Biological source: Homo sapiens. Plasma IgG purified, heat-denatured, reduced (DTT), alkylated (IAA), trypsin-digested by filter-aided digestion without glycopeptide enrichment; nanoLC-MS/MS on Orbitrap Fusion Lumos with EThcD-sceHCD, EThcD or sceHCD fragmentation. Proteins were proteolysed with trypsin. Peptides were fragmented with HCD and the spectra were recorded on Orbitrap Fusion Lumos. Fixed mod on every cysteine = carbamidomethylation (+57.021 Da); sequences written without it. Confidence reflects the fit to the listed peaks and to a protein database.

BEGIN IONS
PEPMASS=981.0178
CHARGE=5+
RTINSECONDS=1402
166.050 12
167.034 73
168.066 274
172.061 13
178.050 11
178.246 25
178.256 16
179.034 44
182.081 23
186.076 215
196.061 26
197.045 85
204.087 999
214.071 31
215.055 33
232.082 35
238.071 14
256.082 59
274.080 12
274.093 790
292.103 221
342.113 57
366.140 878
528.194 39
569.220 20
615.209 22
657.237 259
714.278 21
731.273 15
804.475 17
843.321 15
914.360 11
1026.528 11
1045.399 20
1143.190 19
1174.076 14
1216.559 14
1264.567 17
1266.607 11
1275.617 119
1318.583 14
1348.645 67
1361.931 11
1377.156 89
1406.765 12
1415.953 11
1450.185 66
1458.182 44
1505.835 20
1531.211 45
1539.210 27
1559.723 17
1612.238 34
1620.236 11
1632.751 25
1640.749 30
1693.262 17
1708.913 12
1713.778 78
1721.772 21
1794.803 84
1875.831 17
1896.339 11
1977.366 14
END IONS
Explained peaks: HexNAc-2H2O oxonium 168.066, y1 182.081, HexNAc-H2O oxonium 186.076, HexNAc oxonium 204.087, NeuAc-H2O oxonium 274.093, NeuAc oxonium 292.103, y2 342.113, HexHexNAc oxonium 366.140, Hex2HexNAc oxonium 528.194, y5 615.209, HexHexNAcNeuAc oxonium 657.237, y6 714.278, b8 804.475, y7 843.321, y8 914.360, y9 1045.399, Y0++ 1174.076, Y1++ 1275.617, Y1+Fuc++ 1348.645, Y2++ 1377.156, Y2+Fuc++ 1450.185, Y3++ 1458.182, Y4++ 1539.210, Y5++ 1620.236
Peptide candidates:
1) LAGKPTHVN(+2553.91)VSVVMAEVDGTCY 90%
Formula: C199H322N34O103S2
Calculated monoisotopic mass: 4900.0445 Da
Explained intensity: 80%
Bonds covered: 8 of 21
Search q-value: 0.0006
Protein match: Isoform 1 of Immunoglobulin heavy constant alpha 1 (IGHA1, P01876-1)
Location: 332-353
Species: Homo sapiens